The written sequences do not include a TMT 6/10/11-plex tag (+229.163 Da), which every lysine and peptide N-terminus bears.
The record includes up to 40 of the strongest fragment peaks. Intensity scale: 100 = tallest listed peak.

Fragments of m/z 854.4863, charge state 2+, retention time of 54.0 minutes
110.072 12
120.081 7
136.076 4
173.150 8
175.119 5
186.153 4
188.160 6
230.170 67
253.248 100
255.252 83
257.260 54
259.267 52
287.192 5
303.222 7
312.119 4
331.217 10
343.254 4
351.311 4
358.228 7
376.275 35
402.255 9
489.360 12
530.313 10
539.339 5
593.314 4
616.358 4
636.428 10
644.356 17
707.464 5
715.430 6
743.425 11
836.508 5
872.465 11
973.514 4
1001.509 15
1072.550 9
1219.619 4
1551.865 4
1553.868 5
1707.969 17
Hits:
* TAQNVEEAFIK (0.99)
Chemical formula: C71[13C]8H128N16[15N]2O23; Mass error: -1.7 ppm; Intensity explained: 43%; Backbone bonds with an ion: 10 of 10; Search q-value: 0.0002; Order taken from the database: none
What each peak is:
110.072 12 ?
120.081 7 immonium F
136.076 4 ?
173.150 8 ?
175.119 5 ?
186.153 4 ?
188.160 6 ?
230.170 67 intact tag
253.248 100 ?
255.252 83 ?
257.260 54 ?
259.267 52 ?
287.192 5 ?
303.222 7 a1
312.119 4 ?
331.217 10 b1
343.254 4 ?
351.311 4 ?
358.228 7 ?
376.275 35 y1
402.255 9 b2
489.360 12 y2
530.313 10 b3
539.339 5 ?
593.314 4 ?
616.358 4 a4
636.428 10 y3
644.356 17 b4
707.464 5 y4
715.430 6 a5
743.425 11 b5
836.508 5 y5
872.465 11 b6
973.514 4 a7
1001.509 15 b7
1072.550 9 b8
1219.619 4 b9
1551.865 4 ?
1553.868 5 ?
1707.969 17 p

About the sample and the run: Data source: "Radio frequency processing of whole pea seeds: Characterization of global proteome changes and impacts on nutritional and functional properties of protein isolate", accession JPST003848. organism=Lathyrus oleraceus subsp. oleraceus. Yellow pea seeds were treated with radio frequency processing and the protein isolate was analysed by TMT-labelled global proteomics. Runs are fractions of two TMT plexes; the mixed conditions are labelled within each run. Enzymatic digestion was performed using trypsin. Mass spectrometer: Q Exactive.